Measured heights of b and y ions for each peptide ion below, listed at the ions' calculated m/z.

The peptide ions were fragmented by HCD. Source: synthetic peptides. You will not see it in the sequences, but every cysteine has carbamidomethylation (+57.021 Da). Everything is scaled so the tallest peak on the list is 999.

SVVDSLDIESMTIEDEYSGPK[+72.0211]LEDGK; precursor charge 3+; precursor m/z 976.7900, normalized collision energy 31
Peak: 147.113, Intensity: 111 = y1
Peak: 187.108, Intensity: 348 = b2
Peak: 204.134, Intensity: 395 = y2
Peak: 319.161, Intensity: 363 = y3
Peak: 448.204, Intensity: 412 = y4
Peak: 458.243, Intensity: 96 = y8(2+)
Peak: 501.759, Intensity: 169 = y9(2+)
Peak: 561.288, Intensity: 315 = y5
Peak: 716.346, Intensity: 263 = b7
Peak: 829.430, Intensity: 51 = b8
Peak: 858.457, Intensity: 613 = y7
Peak: 915.478, Intensity: 414 = y8
Peak: 958.473, Intensity: 479 = b9
Peak: 1002.510, Intensity: 999 = y9
Peak: 1050.470, Intensity: 199 = y18(2+)
Peak: 1165.573, Intensity: 475 = y10
Peak: 1294.616, Intensity: 56 = y11
Peak: 1409.643, Intensity: 89 = y12

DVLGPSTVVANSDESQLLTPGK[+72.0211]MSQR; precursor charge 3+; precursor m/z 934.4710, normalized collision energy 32
Peak: 175.119, Intensity: 178 = y1
Peak: 215.103, Intensity: 159 = b2
Peak: 261.129, Intensity: 17 = y4(2+)
Peak: 328.187, Intensity: 134 = b3
Peak: 385.208, Intensity: 137 = b4
Peak: 390.210, Intensity: 114 = y3
Peak: 438.224, Intensity: 383 = y7(2+)
Peak: 488.748, Intensity: 76 = y8(2+)
Peak: 521.250, Intensity: 87 = y4
Peak: 665.861, Intensity: 4 = y11(2+)
Peak: 670.341, Intensity: 51 = b7
Peak: 778.388, Intensity: 62 = y6
Peak: 868.477, Intensity: 46 = b9
Peak: 875.440, Intensity: 999 = y7
Peak: 976.488, Intensity: 436 = y8
Peak: 1053.557, Intensity: 58 = b11
Peak: 1066.536, Intensity: 4 = y19(2+)
Peak: 1089.572, Intensity: 197 = y9
Peak: 1140.589, Intensity: 51 = b12
Peak: 1202.656, Intensity: 72 = y10
Peak: 1206.602, Intensity: 9 = b23(2+)
Peak: 1209.102, Intensity: 8 = y22(2+)
Peak: 1237.613, Intensity: 19 = y23(2+)
Peak: 1314.147, Intensity: 11 = b25(2+)
Peak: 1330.715, Intensity: 3 = y11
Peak: 1343.689, Intensity: 4 = y25(2+)
Peak: 1417.747, Intensity: 4 = y12
Peak: 1471.691, Intensity: 19 = b15
Peak: 1546.789, Intensity: 3 = y13

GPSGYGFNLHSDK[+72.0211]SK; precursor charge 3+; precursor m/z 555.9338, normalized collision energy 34
Peak: 147.113, Intensity: 231 = y1
Peak: 155.081, Intensity: 612 = b2
Peak: 234.145, Intensity: 244 = y2
Peak: 242.114, Intensity: 168 = b3
Peak: 299.135, Intensity: 54 = b4
Peak: 387.193, Intensity: 180 = y6(2+)
Peak: 434.261, Intensity: 276 = y3
Peak: 443.735, Intensity: 41 = y7(2+)
Peak: 462.198, Intensity: 11 = b5
Peak: 500.757, Intensity: 125 = y8(2+)
Peak: 519.220, Intensity: 14 = b6
Peak: 549.288, Intensity: 197 = y4
Peak: 574.291, Intensity: 182 = y9(2+)
Peak: 602.801, Intensity: 610 = y10(2+)
Peak: 636.320, Intensity: 841 = y5
Peak: 684.333, Intensity: 257 = y11(2+)
Peak: 712.844, Intensity: 354 = y12(2+)
Peak: 756.360, Intensity: 653 = y13(2+)
Peak: 773.379, Intensity: 999 = y6
Peak: 886.463, Intensity: 338 = y7
Peak: 1000.506, Intensity: 387 = y8
Peak: 1147.574, Intensity: 114 = y9
Peak: 1204.596, Intensity: 277 = y10
Peak: 1367.659, Intensity: 24 = y11

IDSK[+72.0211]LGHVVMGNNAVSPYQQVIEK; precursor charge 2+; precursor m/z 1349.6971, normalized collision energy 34
Peak: 147.113, Intensity: 239 = y1
Peak: 229.118, Intensity: 99 = b2
Peak: 276.155, Intensity: 227 = y2
Peak: 389.239, Intensity: 260 = y3
Peak: 488.308, Intensity: 340 = y4
Peak: 516.266, Intensity: 235 = b4
Peak: 616.366, Intensity: 164 = y5
Peak: 744.425, Intensity: 159 = y6
Peak: 823.431, Intensity: 854 = b7
Peak: 922.499, Intensity: 999 = b8
Peak: 1004.541, Intensity: 572 = y8
Peak: 1021.568, Intensity: 551 = b9
Peak: 1091.573, Intensity: 438 = y9
Peak: 1152.608, Intensity: 286 = b10
Peak: 1190.642, Intensity: 141 = y10
Peak: 1508.753, Intensity: 262 = b14
Peak: 1546.786, Intensity: 131 = y14
Peak: 1607.821, Intensity: 342 = b15
Peak: 1677.827, Intensity: 172 = y15

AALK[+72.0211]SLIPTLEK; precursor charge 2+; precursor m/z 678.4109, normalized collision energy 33
Peak: 143.081, Intensity: 68 = b2
Peak: 147.113, Intensity: 76 = y1
Peak: 256.166, Intensity: 71 = b3
Peak: 276.155, Intensity: 62 = y2
Peak: 385.245, Intensity: 50 = b7(2+)
Peak: 389.239, Intensity: 80 = y3
Peak: 456.282, Intensity: 44 = b4
Peak: 490.287, Intensity: 34 = y4
Peak: 543.314, Intensity: 27 = b5
Peak: 550.832, Intensity: 51 = y9(2+)
Peak: 587.340, Intensity: 999 = y5
Peak: 607.374, Intensity: 27 = y10(2+)
Peak: 656.398, Intensity: 19 = b6
Peak: 700.424, Intensity: 193 = y6
Peak: 813.508, Intensity: 134 = y7
Peak: 900.540, Intensity: 646 = y8
Peak: 1100.656, Intensity: 220 = y9
Peak: 1213.740, Intensity: 31 = y10

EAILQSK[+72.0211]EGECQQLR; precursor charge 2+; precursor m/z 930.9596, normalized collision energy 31
Peak: 175.119, Intensity: 789 = y1
Peak: 201.087, Intensity: 736 = b2
Peak: 288.203, Intensity: 151 = y2
Peak: 314.171, Intensity: 999 = b3
Peak: 416.262, Intensity: 152 = y3
Peak: 427.255, Intensity: 173 = b4
Peak: 544.320, Intensity: 253 = y4
Peak: 642.346, Intensity: 45 = b6
Peak: 704.351, Intensity: 21 = y5
Peak: 774.378, Intensity: 90 = y12(2+)
Peak: 842.462, Intensity: 38 = b7
Peak: 971.504, Intensity: 76 = b8

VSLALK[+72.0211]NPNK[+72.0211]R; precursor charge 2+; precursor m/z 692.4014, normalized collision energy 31
Peak: 175.119, Intensity: 479 = y1
Peak: 187.108, Intensity: 193 = b2
Peak: 300.192, Intensity: 254 = b3
Peak: 371.229, Intensity: 323 = b4
Peak: 375.235, Intensity: 77 = y2
Peak: 448.266, Intensity: 7 = b8(2+)
Peak: 450.749, Intensity: 44 = y6(2+)
Peak: 484.313, Intensity: 72 = b5
Peak: 489.278, Intensity: 53 = y3
Peak: 507.291, Intensity: 52 = y7(2+)
Peak: 542.809, Intensity: 32 = y8(2+)
Peak: 586.331, Intensity: 742 = y4
Peak: 599.351, Intensity: 8 = y9(2+)
Peak: 700.374, Intensity: 999 = y5
Peak: 900.490, Intensity: 810 = y6
Peak: 1013.574, Intensity: 558 = y7
Peak: 1084.611, Intensity: 384 = y8
Peak: 1197.695, Intensity: 23 = y9
Peak: 1209.684, Intensity: 4 = b10
Peak: 1284.727, Intensity: 19 = y10

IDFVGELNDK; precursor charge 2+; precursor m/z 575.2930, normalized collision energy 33
Peak: 147.113, Intensity: 121 = y1
Peak: 229.118, Intensity: 423 = b2
Peak: 262.140, Intensity: 103 = y2
Peak: 376.183, Intensity: 417 = y3
Peak: 376.187, Intensity: 417 = b3
Peak: 387.703, Intensity: 9 = y7(2+)
Peak: 461.237, Intensity: 10 = y8(2+)
Peak: 475.255, Intensity: 8 = b4
Peak: 489.267, Intensity: 230 = y4
Peak: 532.277, Intensity: 4 = b5
Peak: 618.309, Intensity: 58 = y5
Peak: 661.319, Intensity: 11 = b6
Peak: 675.331, Intensity: 999 = y6
Peak: 774.399, Intensity: 376 = y7
Peak: 774.403, Intensity: 376 = b7
Peak: 888.446, Intensity: 3 = b8
Peak: 921.468, Intensity: 388 = y8
Peak: 1036.495, Intensity: 341 = y9

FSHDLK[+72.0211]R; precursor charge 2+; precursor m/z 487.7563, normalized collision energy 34
Peak: 175.119, Intensity: 151 = y1
Peak: 235.108, Intensity: 44 = b2
Peak: 370.706, Intensity: 999 = y5(2+)
Peak: 372.167, Intensity: 41 = b3
Peak: 375.235, Intensity: 76 = y2
Peak: 414.222, Intensity: 378 = y6(2+)
Peak: 487.194, Intensity: 42 = b4
Peak: 488.319, Intensity: 389 = y3
Peak: 600.278, Intensity: 18 = b5
Peak: 603.346, Intensity: 975 = y4
Peak: 740.405, Intensity: 284 = y5
Peak: 800.394, Intensity: 8 = b6
Peak: 827.437, Intensity: 160 = y6

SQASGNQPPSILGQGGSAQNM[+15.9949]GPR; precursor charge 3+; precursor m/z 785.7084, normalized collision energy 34
Peak: 175.119, Intensity: 999 = y1
Peak: 216.098, Intensity: 201 = b2
Peak: 272.172, Intensity: 137 = y2
Peak: 287.135, Intensity: 129 = b3
Peak: 329.193, Intensity: 84 = y3
Peak: 374.167, Intensity: 115 = b4
Peak: 590.271, Intensity: 110 = y5
Peak: 673.290, Intensity: 238 = b7
Peak: 718.330, Intensity: 190 = y6
Peak: 789.367, Intensity: 160 = y7
Peak: 841.918, Intensity: 280 = y17(2+)
Peak: 933.421, Intensity: 213 = y9
Peak: 990.442, Intensity: 398 = y10
Peak: 1175.522, Intensity: 166 = y12

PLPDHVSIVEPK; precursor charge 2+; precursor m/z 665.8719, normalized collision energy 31
Peak: 147.113, Intensity: 126 = y1
Peak: 211.144, Intensity: 492 = b2
Peak: 244.166, Intensity: 999 = y2
Peak: 308.197, Intensity: 17 = b3
Peak: 373.208, Intensity: 51 = y3
Peak: 373.695, Intensity: 43 = b7(2+)
Peak: 454.764, Intensity: 216 = y8(2+)
Peak: 472.277, Intensity: 38 = y4
Peak: 512.277, Intensity: 111 = y9(2+)
Peak: 560.283, Intensity: 119 = b5
Peak: 560.803, Intensity: 918 = y10(2+)
Peak: 585.361, Intensity: 37 = y5
Peak: 617.346, Intensity: 134 = y11(2+)
Peak: 659.351, Intensity: 430 = b6
Peak: 672.393, Intensity: 288 = y6
Peak: 746.383, Intensity: 36 = b7
Peak: 771.461, Intensity: 120 = y7
Peak: 908.520, Intensity: 135 = y8
Peak: 958.536, Intensity: 37 = b9
Peak: 1023.547, Intensity: 82 = y9
Peak: 1087.578, Intensity: 98 = b10
Peak: 1120.600, Intensity: 440 = y10
Peak: 1233.684, Intensity: 10 = y11

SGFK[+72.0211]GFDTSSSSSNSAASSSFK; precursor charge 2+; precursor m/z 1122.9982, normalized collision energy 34
Peak: 147.113, Intensity: 385 = y1
Peak: 292.129, Intensity: 542 = b3
Peak: 294.181, Intensity: 353 = y2
Peak: 381.213, Intensity: 339 = y3
Peak: 468.245, Intensity: 453 = y4
Peak: 492.245, Intensity: 681 = b4
Peak: 549.267, Intensity: 260 = b5
Peak: 555.277, Intensity: 999 = y5
Peak: 626.314, Intensity: 899 = y6
Peak: 696.335, Intensity: 219 = b6
Peak: 697.352, Intensity: 438 = y7
Peak: 784.384, Intensity: 555 = y8
Peak: 898.427, Intensity: 416 = y9
Peak: 912.410, Intensity: 169 = b8
Peak: 985.458, Intensity: 317 = y10
Peak: 1072.491, Intensity: 579 = y11
Peak: 1159.523, Intensity: 892 = y12
Peak: 1246.555, Intensity: 831 = y13
Peak: 1333.587, Intensity: 825 = y14
Peak: 1434.634, Intensity: 663 = y15
Peak: 1549.661, Intensity: 683 = y16
Peak: 1753.751, Intensity: 678 = y18

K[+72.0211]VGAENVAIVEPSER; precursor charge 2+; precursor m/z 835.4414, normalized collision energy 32
Peak: 175.119, Intensity: 894 = y1
Peak: 300.192, Intensity: 369 = b2
Peak: 304.162, Intensity: 24 = y2
Peak: 357.213, Intensity: 291 = b3
Peak: 428.250, Intensity: 257 = b4
Peak: 488.246, Intensity: 576 = y4
Peak: 557.293, Intensity: 272 = b5
Peak: 557.299, Intensity: 272 = y10(2+)
Peak: 617.289, Intensity: 457 = y5
Peak: 621.820, Intensity: 8 = y11(2+)
Peak: 671.336, Intensity: 129 = b6
Peak: 716.357, Intensity: 555 = y6
Peak: 735.383, Intensity: 31 = y14(2+)
Peak: 770.404, Intensity: 148 = b7
Peak: 829.441, Intensity: 243 = y7
Peak: 841.441, Intensity: 43 = b8
Peak: 900.479, Intensity: 999 = y8
Peak: 999.547, Intensity: 159 = y9
Peak: 1053.594, Intensity: 4 = b10
Peak: 1113.590, Intensity: 215 = y10
Peak: 1242.632, Intensity: 231 = y11
Peak: 1313.670, Intensity: 42 = y12
Peak: 1370.691, Intensity: 685 = y13
Peak: 1469.759, Intensity: 13 = y14

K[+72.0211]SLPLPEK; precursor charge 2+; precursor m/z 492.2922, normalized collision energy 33
Peak: 147.113, Intensity: 999 = y1
Peak: 276.155, Intensity: 102 = y2
Peak: 288.155, Intensity: 150 = b2
Peak: 392.234, Intensity: 167 = y7(2+)
Peak: 401.239, Intensity: 105 = b3
Peak: 498.292, Intensity: 77 = b4
Peak: 611.376, Intensity: 186 = b5